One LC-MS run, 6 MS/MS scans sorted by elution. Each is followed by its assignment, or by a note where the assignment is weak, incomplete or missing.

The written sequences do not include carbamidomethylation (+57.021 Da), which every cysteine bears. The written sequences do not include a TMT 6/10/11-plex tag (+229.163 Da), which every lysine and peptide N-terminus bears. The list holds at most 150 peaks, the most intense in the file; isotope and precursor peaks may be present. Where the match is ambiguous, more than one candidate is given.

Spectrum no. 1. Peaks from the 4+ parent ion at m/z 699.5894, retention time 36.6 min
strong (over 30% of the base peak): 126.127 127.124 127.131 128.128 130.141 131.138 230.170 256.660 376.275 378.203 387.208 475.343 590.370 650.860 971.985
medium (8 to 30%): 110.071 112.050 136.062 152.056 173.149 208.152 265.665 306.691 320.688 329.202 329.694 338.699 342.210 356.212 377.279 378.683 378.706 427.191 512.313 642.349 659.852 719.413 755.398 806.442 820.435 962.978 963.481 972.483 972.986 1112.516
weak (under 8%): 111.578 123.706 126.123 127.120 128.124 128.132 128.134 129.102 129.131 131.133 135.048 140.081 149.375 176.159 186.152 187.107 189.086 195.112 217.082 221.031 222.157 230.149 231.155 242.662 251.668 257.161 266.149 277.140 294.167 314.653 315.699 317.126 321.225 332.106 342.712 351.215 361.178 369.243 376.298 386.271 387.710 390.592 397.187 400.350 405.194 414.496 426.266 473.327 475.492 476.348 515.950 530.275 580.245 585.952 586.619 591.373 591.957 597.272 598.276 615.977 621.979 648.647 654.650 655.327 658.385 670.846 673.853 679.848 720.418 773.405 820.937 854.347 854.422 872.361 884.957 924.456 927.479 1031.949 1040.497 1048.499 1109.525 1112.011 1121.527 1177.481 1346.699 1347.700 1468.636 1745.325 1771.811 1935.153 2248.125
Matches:
  RGSQN(+0.98)S(+79.97)SEHRPPASSTSEDVK, 85%
  anything else, 15%
Mods: deamidation on N5 and phosphorylation on S6 | Calculated mass: 2794.3289 Da | Observed mass: 2794.328 Da
Ions assigned: 376.275 y1, 475.343 y2, 590.370 y3, 719.413 y4, 806.442 y5, 1346.699 y11, 673.853 y11^2, 820.435 y13^2, 884.957 y14^2, 386.271 b1, 265.665 b3^2, 658.385 b4, 329.694 b4^2, 773.405 b5, 387.208 b5^2, 962.978 y16-98^2, 426.266 b2-17, 512.313 b3-18, 256.660 b3-18^2, 320.688 b4-18^2, 755.398 b5-18, 378.203 b5-18^2, 1112.011 b19-98^2, 189.086 internal-ST, 195.112 internal-PP, 217.082 internal-SE, 266.149 internal-PPA, 294.167 internal-HR, 332.106 internal-SED, 351.215 internal-RPP, 110.071 H immonium, 230.170 cleaved tag, 126.123 reporter, 126.127 reporter, 127.120 reporter, 127.124 reporter, 127.131 reporter, 128.124 reporter, 128.128 reporter, 128.132 reporter, 128.134 reporter, 129.131 reporter, 130.141 reporter, 131.133 reporter, 131.138 reporter, 257.161 b3-18^2 13C, 377.279 y1 13C, 378.706 b5-18^2 13C, 387.710 b5^2 13C, 476.348 y2 13C, 591.373 y3 13C, 720.418 y4 13C, 820.937 y13^2 13C, 963.481 y16-98^2 13C, 1112.516 b19-98^2 13C, 1347.700 y11 13C

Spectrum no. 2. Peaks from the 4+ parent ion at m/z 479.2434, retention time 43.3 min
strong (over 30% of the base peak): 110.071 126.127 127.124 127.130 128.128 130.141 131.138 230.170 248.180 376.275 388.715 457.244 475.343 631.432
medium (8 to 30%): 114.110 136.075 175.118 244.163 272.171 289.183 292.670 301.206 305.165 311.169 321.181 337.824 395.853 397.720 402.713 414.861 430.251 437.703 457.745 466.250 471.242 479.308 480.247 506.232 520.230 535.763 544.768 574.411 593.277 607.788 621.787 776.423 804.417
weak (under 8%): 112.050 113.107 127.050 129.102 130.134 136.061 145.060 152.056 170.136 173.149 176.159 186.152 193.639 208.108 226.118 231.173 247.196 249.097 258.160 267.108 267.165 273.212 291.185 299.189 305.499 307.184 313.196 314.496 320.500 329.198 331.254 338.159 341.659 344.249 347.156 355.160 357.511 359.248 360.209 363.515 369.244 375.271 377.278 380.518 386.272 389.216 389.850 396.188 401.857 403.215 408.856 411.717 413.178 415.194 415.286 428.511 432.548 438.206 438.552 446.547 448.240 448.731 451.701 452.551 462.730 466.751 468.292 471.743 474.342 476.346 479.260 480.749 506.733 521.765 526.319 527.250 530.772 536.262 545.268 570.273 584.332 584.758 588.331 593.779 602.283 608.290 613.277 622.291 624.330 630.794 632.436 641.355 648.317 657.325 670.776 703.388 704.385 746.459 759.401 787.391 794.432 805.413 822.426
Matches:
  RES(+79.97)GYHEN(+0.98)GVVK, 90%
Mods: phosphorylation on S3 and deamidation on N8 | Calculated mass: 1912.9450 Da | Observed mass: 1912.944 Da
Ions assigned: 376.275 y1, 475.343 y2, 574.411 y3, 631.432 y4, 746.459 y5, 386.272 b1, 193.639 b1^2, 258.160 b2^2, 341.659 b3^2, 451.701 b5^2, 520.230 b6^2, 347.156 b6^3, 428.511 b8^3, 670.776 b9^2, 359.248 y1-17, 584.332 b3-98, 292.670 b3-98^2, 641.355 b4-98, 321.181 b4-98^2, 804.417 b5-98, 402.713 b5-98^2, 471.242 b6-98^2, 535.763 b7-98^2, 593.277 b8-98^2, 621.787 b9-98^2, 249.097 internal-HE-18, 267.108 internal-HE, 110.071 H immonium, 136.075 Y immonium, 230.170 cleaved tag, 126.127 reporter, 127.124 reporter, 127.130 reporter, 128.128 reporter, 130.134 reporter, 130.141 reporter, 131.138 reporter, 231.173 cleaved tag 13C, 377.278 y1 13C, 403.215 b5-98^2 13C, 471.743 b6-98^2 13C, 476.346 y2 13C, 536.262 b7-98^2 13C, 593.779 b8-98^2 13C, 622.291 b9-98^2 13C, 632.436 y4 13C

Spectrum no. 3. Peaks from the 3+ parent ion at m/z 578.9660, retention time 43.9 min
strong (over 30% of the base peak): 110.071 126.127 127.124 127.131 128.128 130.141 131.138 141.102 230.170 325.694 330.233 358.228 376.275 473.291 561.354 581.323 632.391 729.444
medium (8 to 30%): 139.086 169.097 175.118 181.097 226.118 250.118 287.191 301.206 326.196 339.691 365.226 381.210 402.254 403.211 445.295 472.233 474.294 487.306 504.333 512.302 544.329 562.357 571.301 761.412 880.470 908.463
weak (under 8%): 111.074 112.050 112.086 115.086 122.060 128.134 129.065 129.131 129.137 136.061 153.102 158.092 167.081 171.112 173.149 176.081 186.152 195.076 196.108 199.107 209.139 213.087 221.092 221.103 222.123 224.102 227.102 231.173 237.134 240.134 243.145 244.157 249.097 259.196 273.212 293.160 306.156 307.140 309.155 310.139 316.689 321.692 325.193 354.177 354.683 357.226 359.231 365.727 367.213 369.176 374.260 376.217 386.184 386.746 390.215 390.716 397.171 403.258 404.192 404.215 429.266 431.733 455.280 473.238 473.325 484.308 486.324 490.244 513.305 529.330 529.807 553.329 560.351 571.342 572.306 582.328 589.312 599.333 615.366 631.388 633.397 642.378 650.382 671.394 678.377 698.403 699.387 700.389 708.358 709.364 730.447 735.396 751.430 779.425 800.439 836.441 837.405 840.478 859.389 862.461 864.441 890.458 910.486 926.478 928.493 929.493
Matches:
  GAPGS(+79.97)PTEPAGQK, 95%
Mods: phosphorylation on S5 | Calculated mass: 1733.8755 Da | Observed mass: 1733.876 Da
Ions assigned: 376.275 y1, 504.333 y2, 561.354 y3, 632.391 y4, 729.444 y5, 365.226 y5^2, 287.191 b1, 358.228 b2, 455.280 b3, 512.302 b4, 486.324 y2-18, 487.306 y2-17, 244.157 y2-17^2, 544.329 y3-17, 615.366 y4-17, 840.478 y6-18, 581.323 b5-98, 678.377 b6-98, 779.425 b7-98, 859.389 b7-18, 908.463 b8-98, 259.196 a1, 330.233 a2, 484.308 a4, 129.065 internal-AG, 141.102 internal-AP-28, 169.097 internal-AP, 171.112 internal-PT-28, 181.097 internal-PT-18, 199.107 internal-PT, 226.118 internal-APG, 227.102 internal-EP, 354.177 internal-PAGQ, 230.170 cleaved tag, 126.127 reporter, 127.124 reporter, 127.131 reporter, 128.128 reporter, 128.134 reporter, 129.131 reporter, 129.137 reporter, 130.141 reporter, 131.138 reporter, 231.173 cleaved tag 13C, 359.231 b2 13C, 365.727 y5^2 13C, 513.305 b4 13C, 562.357 y3 13C, 582.328 b5-98 13C, 633.397 y4 13C, 730.447 y5 13C

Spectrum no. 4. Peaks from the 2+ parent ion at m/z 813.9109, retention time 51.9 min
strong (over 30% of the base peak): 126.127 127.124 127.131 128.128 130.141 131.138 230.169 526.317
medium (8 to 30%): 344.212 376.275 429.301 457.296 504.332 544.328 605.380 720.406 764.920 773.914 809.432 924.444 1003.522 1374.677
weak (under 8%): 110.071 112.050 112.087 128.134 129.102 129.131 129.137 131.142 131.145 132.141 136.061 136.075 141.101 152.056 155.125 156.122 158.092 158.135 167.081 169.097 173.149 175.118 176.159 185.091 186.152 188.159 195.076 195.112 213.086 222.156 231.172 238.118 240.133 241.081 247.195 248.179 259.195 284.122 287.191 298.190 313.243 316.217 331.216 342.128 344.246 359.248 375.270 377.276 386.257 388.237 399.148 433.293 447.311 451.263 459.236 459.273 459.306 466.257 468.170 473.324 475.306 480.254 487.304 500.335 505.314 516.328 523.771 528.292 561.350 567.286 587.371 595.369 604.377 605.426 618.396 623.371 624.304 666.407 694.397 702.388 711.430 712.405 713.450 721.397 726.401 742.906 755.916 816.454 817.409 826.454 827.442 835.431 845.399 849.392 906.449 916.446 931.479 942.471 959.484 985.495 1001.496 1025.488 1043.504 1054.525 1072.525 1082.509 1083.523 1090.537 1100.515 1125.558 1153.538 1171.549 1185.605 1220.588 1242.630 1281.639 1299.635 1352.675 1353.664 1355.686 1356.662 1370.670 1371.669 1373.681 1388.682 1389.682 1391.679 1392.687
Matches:
  GGLSPAN(+0.98)DT(+79.97)GAK, 75%
  GGLS(+79.97)PANDTGAK as its M+1 isotope, 10%
Observed mass: 1625.807 Da
Ions assigned (top candidate): 376.275 y1, 447.311 y2, 504.332 y3, 287.191 b1, 344.212 b2, 457.296 b3, 544.328 b4, 827.442 b7, 942.471 b8, 359.248 y1-17, 487.304 y3-17, 587.371 y4-98, 526.317 b4-18, 623.371 b5-18, 809.432 b7-18, 259.195 a1, 316.217 a2, 429.301 a3, 764.920 parent-98^2, 141.101 internal-PA-28, 167.081 internal-SP-18, 169.097 internal-PA, 185.091 internal-SP, 284.122 internal-PAN(+0.98), 399.148 internal-PAN(+0.98)D, 230.169 cleaved tag, 126.127 reporter, 127.124 reporter, 127.131 reporter, 128.128 reporter, 128.134 reporter, 129.131 reporter, 129.137 reporter, 130.141 reporter, 131.138 reporter, 131.142 reporter, 131.145 reporter, 132.141 reporter 13C, 231.172 cleaved tag 13C, 377.276 y1 13C

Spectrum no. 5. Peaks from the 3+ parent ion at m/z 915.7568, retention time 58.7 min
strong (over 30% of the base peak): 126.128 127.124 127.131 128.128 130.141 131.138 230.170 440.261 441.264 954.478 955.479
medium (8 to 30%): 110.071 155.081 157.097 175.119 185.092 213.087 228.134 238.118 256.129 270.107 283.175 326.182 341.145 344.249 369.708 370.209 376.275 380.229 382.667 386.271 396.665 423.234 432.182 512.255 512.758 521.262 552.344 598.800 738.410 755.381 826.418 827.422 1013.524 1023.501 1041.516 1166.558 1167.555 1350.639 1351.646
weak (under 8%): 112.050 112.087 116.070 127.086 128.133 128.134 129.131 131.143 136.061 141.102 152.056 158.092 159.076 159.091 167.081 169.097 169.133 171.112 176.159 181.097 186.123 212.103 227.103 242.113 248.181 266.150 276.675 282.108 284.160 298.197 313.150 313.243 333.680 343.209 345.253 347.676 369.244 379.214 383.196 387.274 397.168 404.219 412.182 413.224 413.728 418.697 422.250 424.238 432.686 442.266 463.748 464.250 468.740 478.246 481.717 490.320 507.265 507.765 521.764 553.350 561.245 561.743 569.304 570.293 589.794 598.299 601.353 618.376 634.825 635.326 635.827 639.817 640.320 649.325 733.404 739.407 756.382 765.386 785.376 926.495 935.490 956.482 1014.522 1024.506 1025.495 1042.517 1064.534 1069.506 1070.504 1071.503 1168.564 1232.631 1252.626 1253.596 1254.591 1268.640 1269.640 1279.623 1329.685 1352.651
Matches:
  RPS(+79.97)ADSESPGTPSPDGAAWEPPAR as its M+1 isotope, 99%
Mods: phosphorylation on S3 | Calculated mass: 2743.2442 Da | Observed mass: 2744.249 Da (M+1 peak)
Ions assigned: 175.119 y1, 343.209 y3, 440.261 y4, 569.304 y5, 755.381 y6, 826.418 y7, 954.478 y9, 1069.506 y10, 1166.558 y11, 1253.596 y12, 1350.639 y13, 386.271 b1, 418.697 b5^2, 158.092 y1-17, 326.182 y3-17, 422.250 y4-18, 423.234 y4-17, 468.740 y9-18^2, 552.344 b3-98, 276.675 b3-98^2, 738.410 b5-98, 369.708 b5-98^2, 413.224 b6-98^2, 1041.516 b8-98, 521.262 b8-98^2, 561.245 b8-18^2, 598.299 b10-98^2, 127.086 internal-PG-28, 141.102 internal-PA-28, 155.081 internal-PG, 157.097 internal-SP-28, 159.076 internal-GT, 167.081 internal-SP-18, 169.097 internal-PA, 185.092 internal-SP, 213.087 internal-PD, 227.103 internal-EP, 238.118 internal-PGT-18, 242.113 internal-SPG, 256.129 internal-PGT, 266.150 internal-PPA, 270.107 internal-PDG, 341.145 internal-PDGA, 397.168 internal-PSPD, 412.182 internal-PDGAA, 112.087 R-17 immonium, 159.091 W immonium, 230.170 cleaved tag, 126.128 reporter, 127.124 reporter, 127.131 reporter, 128.128 reporter, 128.133 reporter, 128.134 reporter, 129.131 reporter, 130.141 reporter, 131.138 reporter, 131.143 reporter, 370.209 b5-98^2 13C, 387.274 b1 13C, 413.728 b6-98^2 13C, 424.238 y4-17 13C, 441.264 y4 13C, 442.266 y4 13C2, 521.764 b8-98^2 13C, 553.350 b3-98 13C, 561.743 b8-18^2 13C, 598.800 b10-98^2 13C, 739.407 b5-98 13C, 756.382 y6 13C, 827.422 y7 13C, 955.479 y9 13C, 956.482 y9 13C2, 1042.517 b8-98 13C, 1070.504 y10 13C, 1071.503 y10 13C2, 1167.555 y11 13C, 1168.564 y11 13C2, 1254.591 y12 13C, 1351.646 y13 13C, 1352.651 y13 13C2

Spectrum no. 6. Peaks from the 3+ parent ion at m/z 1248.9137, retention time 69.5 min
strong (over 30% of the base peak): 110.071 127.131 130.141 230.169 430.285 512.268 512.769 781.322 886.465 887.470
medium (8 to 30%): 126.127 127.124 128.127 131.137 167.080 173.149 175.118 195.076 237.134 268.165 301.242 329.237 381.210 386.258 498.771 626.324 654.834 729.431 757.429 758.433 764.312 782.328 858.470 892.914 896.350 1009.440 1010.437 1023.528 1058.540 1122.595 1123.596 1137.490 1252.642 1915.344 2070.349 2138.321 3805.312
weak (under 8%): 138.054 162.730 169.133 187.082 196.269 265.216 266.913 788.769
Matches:
  VTPTEEHVEGPLPS(+79.97)PVTNGTSPAQLN(+0.98)GGSACSSR as its M+1 isotope, 90%
Mods: phosphorylation on S14 and deamidation on N26 | Calculated mass: 3742.7349 Da | Observed mass: 3743.719 Da (M+1 peak)
Ions assigned: 175.118 y1, 781.322 y8, 896.350 y9, 1009.440 y10, 1137.490 y11, 329.237 b1, 430.285 b2, 757.429 b5, 886.465 b6, 1023.528 b7, 512.268 b7^2, 1122.595 b8, 626.324 b9^2, 654.834 b10^2, 301.242 a1, 729.431 a5, 858.470 a6, 237.134 internal-HV, 268.165 internal-GPL, 110.071 H immonium, 230.169 cleaved tag, 126.127 reporter, 127.124 reporter, 127.131 reporter, 128.127 reporter, 130.141 reporter, 131.137 reporter, 512.769 b7^2 13C, 758.433 b5 13C, 782.328 y8 13C, 887.470 b6 13C, 1010.437 y10 13C, 1123.596 b8 13C

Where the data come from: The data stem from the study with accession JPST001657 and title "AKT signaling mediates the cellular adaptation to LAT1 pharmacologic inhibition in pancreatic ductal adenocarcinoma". Organism: Homo sapiens. The protease here was trypsin. Source instrument: Q Exactive.